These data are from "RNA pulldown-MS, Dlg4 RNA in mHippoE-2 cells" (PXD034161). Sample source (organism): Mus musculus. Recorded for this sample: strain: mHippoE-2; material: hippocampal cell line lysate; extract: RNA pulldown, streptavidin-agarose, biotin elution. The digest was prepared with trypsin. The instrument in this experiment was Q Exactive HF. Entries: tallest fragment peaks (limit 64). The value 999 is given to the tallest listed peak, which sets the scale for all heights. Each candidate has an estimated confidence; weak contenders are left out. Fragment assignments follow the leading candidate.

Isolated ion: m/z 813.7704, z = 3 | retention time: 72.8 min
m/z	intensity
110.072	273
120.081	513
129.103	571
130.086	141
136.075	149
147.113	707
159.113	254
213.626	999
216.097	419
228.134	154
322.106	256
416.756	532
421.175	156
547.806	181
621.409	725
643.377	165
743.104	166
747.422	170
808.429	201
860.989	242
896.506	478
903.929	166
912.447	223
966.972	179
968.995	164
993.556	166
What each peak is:
| m/z | ion |
|---|---|
| 110.072 | immonium H |
| 129.103 | y(1)-18 |
| 130.086 | y(1)-17 |
| 147.113 | y(1) |
| 159.113 | y(3)^2 |
| 322.106 | b(3) |
| 421.175 | b(4) |
| 747.422 | y(15)^2 |
| 860.989 | y(17)^2 |
| 896.506 | y(18)^2 |
Suggested sequence: SSM[+15.9949]VQVANITQAGLTHGINLAVAK, probability 0.90
PTMs: oxidation on M3
Bonds covered: 7 of 23
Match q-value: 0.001
Protein match: Phosphatidylinositide phosphatase SAC2 (Inpp5f, Q8CDA1)
Location: 1076-1099
Protein's organism: Mus musculus
Observed mass: 2438.289 Da
Residues the ladder does not order: S1-M3, Q5-V6, N8-I9, T10-A21, V22-A23